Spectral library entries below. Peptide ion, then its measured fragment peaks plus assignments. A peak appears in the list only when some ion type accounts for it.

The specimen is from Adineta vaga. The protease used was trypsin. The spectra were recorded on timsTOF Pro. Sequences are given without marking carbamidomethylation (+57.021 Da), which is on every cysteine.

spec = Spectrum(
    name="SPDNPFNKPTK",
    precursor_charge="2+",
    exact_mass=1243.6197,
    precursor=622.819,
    moz=np.array([282.106, 300.121, 327.132, 345.214, 386.167, 397.134, 414.164, 416.241, 473.257, 473.304, 487.266, 570.322, 570.789, 579.299, 587.349, 613.817, 658.288, 734.423, 814.449, 831.473, 900.422, 928.487, 945.518, 1043.524, 1060.540, 1098.520, 1244.629]),
    int=np.array([3, 6, 5, 15, 2, 4, 11, 3, 4, 5, 4, 2, 6, 12, 6, 3, 3, 6, 4, 44, 3, 3, 15, 5, 18, 3, 100]),
    label=["b3-H2O", "b3", "internal-PDN", "y3", "a4", "b4-NH3", "b4", "y7++", "y8++", "y4", "internal-PFNK", "y5-NH3", "y10-NH3++", "y10++", "y5", "precursor-H2O++", "b6", "y6", "y7-NH3", "y7", "b8", "y8-NH3", "y8", "y9-NH3", "y9", "b10", "precursor"]
)
Confidence: very high, 99%

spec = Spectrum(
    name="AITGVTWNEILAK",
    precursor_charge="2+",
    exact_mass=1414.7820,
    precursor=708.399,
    moz=np.array([258.146, 286.176, 325.187, 331.234, 343.198, 357.178, 359.195, 402.178, 414.272, 430.174, 442.268, 444.318, 525.305, 531.221, 543.256, 543.312, 573.361, 607.335, 616.337, 687.404, 711.381, 856.450, 873.483, 956.517, 972.482, 974.529, 1073.598, 1085.559, 1112.614, 1130.619, 1213.658, 1231.668]),
    int=np.array([5, 3, 10, 10, 7, 5, 4, 3, 8, 5, 4, 11, 3, 13, 4, 6, 8, 5, 4, 29, 3, 3, 44, 4, 7, 100, 18, 4, 4, 33, 4, 36]),
    label=["internal-TGV", "b3", "b4-H2O", "y3", "b4", "internal-NEI", "internal-TGVT", "internal-TWN", "a5", "internal-WNE", "b5", "y4", "b6-H2O", "internal-TWNE", "internal-WNEI", "b6", "y5", "y11-H2O++", "y11++", "y6", "b7-H2O", "y7-NH3", "y7", "y8-H2O", "b9", "y8", "y9", "b10", "y10-H2O", "y10", "y11-H2O", "y11"]
)
Confidence: very high, 99%